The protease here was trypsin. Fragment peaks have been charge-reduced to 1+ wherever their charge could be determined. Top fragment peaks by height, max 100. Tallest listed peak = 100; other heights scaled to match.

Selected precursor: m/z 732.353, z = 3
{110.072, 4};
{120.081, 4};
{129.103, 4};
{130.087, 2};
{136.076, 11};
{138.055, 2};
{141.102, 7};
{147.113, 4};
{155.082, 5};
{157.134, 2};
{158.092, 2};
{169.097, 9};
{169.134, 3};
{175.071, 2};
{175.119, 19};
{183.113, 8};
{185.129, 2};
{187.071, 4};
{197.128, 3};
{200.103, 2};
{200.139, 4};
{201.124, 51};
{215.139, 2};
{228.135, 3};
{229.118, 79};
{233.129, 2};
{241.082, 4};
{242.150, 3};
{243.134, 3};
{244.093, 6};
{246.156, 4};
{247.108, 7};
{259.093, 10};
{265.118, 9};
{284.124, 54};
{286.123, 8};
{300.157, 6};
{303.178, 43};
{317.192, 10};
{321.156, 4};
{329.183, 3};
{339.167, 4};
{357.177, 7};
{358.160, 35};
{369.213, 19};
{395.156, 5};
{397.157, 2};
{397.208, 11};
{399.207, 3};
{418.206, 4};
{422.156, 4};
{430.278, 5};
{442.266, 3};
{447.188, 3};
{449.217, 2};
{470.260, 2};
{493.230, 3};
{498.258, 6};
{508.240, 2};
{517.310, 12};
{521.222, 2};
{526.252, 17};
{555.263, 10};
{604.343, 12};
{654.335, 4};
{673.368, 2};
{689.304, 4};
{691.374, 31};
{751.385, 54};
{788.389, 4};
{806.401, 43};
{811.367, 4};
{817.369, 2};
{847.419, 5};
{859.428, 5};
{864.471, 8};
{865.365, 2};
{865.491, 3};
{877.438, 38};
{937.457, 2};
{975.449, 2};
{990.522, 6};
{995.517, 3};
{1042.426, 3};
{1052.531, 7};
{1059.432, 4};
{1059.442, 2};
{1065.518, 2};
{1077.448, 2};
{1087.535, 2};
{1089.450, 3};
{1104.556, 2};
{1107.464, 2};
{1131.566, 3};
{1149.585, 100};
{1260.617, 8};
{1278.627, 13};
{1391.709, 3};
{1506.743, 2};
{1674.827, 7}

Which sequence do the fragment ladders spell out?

The precursor ion at m/z 732.353 carries charge 3+, so its neutral mass is 2194.037 Da.

Starting from water plus a proton (19.018), the y series reads from the C-terminus:
y1 175.119: +156.101 = R
y2 303.178: +128.059 = Q
y3 418.206: +115.028 = D
y4 555.263: +137.057 = H
y5 654.335: +99.072 = V
y6 751.385: +97.050 = P
y7 864.471: +113.086 = L/I
y8 995.517: +131.046 = M
y9 1052.531: +57.014 = G
y10 1149.585: +97.054 = P
y11 1278.627: +129.042 = E
y12 1391.709: +113.082 = L/I
y13 1506.743: +115.034 = D
y15 1674.827: +168.084 = a gap that may be A + P (this step gives no order)
Step from the final y ion to the whole peptide (MH+): 520.22 = a gap, left open

b ladder, read from the N-terminal end, beginning with a proton (1.007):
b2 229.118: +228.111 = a gap that may be D + L/I, or E + V, or M + P (this step gives no order)
b3 358.160: +129.042 = E
b4 521.222: +163.062 = Y

Putting the steps together: [228.111 Da]EY[168.084 Da]DLEPGMLPVHDQR. This is not a full sequence. L stands for leucine or isoleucine, which have the same mass.

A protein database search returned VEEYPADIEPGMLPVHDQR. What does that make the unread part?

VE weighs 228.111, for the gap of 228.111.
PA weighs 168.090, for the gap of 168.084.
Peptide mass: 2194.036 Da (calculated).

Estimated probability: 0.99
Ions assigned:
110.072: immonium H
136.076: immonium Y
141.102: int(PA-CO)
155.082: int(PG)
158.092: y1-NH3+
169.097: int(PA)
169.134: int(PV-CO)
175.119: y1+
187.071: int(AD)
197.128: int(PV)
201.124: a2+
215.139: int(IE-CO)
229.118: b2+
241.082: int(EE-H2O)
243.134: int(IE)
244.093: int(DQ)
259.093: int(EE)
284.124: int(PAD)
286.123: int(PGM)
300.157: int(ADI)
303.178: y2+
358.160: b3+
397.208: int(PADI)
399.207: int(PGML)
418.206: y3+
422.156: int(EEY)
447.188: int(YPAD)
449.217: int(PVHD)
493.230: a4+
498.258: y8++
521.222: b4+
526.252: int(PADIE)
555.263: y4+
654.335: y5+
751.385: y6+
864.471: y7+
975.449: y17-NH3++
995.517: y8+
1052.531: y9+
1131.566: y10-H2O+
1149.585: y10+
1260.617: y11-H2O+
1278.627: y11+
1391.709: y12+
1506.743: y13+
1674.827: y15+